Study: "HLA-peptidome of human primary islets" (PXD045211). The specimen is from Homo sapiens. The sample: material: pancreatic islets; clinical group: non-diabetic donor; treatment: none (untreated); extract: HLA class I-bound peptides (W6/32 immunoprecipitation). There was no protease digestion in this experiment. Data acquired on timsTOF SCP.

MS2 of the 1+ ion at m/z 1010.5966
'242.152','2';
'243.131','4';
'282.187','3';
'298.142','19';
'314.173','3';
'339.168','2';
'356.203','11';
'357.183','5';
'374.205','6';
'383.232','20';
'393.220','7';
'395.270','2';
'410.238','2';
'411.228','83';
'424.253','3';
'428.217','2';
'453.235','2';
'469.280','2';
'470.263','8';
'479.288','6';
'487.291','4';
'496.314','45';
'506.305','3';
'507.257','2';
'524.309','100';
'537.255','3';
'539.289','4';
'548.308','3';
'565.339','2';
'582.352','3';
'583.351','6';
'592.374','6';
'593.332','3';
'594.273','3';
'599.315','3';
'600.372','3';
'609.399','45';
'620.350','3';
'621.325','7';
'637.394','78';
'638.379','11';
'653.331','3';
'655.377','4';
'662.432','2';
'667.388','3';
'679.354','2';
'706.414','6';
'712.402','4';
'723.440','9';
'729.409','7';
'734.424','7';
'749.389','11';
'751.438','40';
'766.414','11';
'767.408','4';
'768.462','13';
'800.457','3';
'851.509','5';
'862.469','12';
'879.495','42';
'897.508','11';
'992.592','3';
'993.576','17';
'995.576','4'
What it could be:
* LPAELINQI (confidence 99%)
PTMs: none
Formula: C46H79N11O14
Cleavages seen: 8 of 8
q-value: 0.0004
Protein match: Nucleus accumbens-associated protein 1 (NACC1, Q96RE7)
Stretches of unproven order: none
Ion assignments: 242.152 -> y2-H2O, 243.131 -> EL internal, 282.187 -> b3, 298.142 -> PAE internal, 314.173 -> AEL internal, 374.205 -> y3, 383.232 -> a4, 393.220 -> b4-H2O, 411.228 -> b4, 469.280 -> y4-H2O, 470.263 -> y4-NH3, 487.291 -> y4, 496.314 -> a5, 506.305 -> b5-H2O, 524.309 -> b5, 583.351 -> y5-NH3, 600.372 -> y5, 609.399 -> a6, 637.394 -> b6, 712.402 -> y6-NH3, 723.440 -> a7, 729.409 -> y6, 734.424 -> b7-NH3, 751.438 -> b7, 800.457 -> y7, 851.509 -> a8, 862.469 -> b8-NH3, 879.495 -> b8, 897.508 -> y8, 992.592 -> precursor-H2O, 993.576 -> precursor-NH3